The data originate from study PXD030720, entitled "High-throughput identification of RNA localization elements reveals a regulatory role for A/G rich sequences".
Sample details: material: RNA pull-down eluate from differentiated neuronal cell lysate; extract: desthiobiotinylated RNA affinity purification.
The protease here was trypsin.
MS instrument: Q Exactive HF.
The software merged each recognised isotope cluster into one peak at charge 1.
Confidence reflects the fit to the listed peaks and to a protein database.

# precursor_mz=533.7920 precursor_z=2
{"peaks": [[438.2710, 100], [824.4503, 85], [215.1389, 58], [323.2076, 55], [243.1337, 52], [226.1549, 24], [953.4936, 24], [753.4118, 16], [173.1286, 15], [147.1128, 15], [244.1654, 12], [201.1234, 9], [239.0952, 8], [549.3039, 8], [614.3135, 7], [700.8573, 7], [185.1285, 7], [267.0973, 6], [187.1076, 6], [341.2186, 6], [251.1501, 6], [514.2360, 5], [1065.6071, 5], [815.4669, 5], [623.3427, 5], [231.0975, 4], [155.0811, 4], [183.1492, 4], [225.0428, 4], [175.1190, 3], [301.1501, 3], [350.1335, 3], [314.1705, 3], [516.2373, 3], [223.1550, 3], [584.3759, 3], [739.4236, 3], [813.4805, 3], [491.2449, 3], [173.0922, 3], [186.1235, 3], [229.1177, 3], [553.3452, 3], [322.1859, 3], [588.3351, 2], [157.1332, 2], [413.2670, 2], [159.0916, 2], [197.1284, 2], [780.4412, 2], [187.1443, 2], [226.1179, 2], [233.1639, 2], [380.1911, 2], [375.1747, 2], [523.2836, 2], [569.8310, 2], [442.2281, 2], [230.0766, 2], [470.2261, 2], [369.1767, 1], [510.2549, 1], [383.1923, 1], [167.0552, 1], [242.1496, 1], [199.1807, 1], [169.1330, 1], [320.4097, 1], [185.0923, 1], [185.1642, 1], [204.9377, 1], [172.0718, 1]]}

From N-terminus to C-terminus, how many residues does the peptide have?
It has 10 residues.

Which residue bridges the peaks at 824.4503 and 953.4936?
The gap comes to 129.0433. The residue that fits is glutamate (E), residue mass 129.0426.

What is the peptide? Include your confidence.
IEASVEPPKP (almost certain)

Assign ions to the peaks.
187.1076 int(SV), 201.1234 int(VE-CO), 215.1389 a(2), 226.1549 y(2)-H2O, 229.1177 int(VE), 243.1337 b(2), 244.1654 y(2), 314.1705 b(3), 323.2076 y(3)-H2O, 341.2186 y(3), 383.1923 b(4)-H2O, 438.2710 y(4), 549.3039 y(5)-H2O, 753.4118 y(7), 824.4503 y(8), 953.4936 y(9)

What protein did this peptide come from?
Opioid growth factor receptor (Ogfr, Q99PG2), residues 624 to 633.

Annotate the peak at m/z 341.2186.
For m/z 341.2186, the assignment is y(3): the last 3 residues (PKP), charge 1+.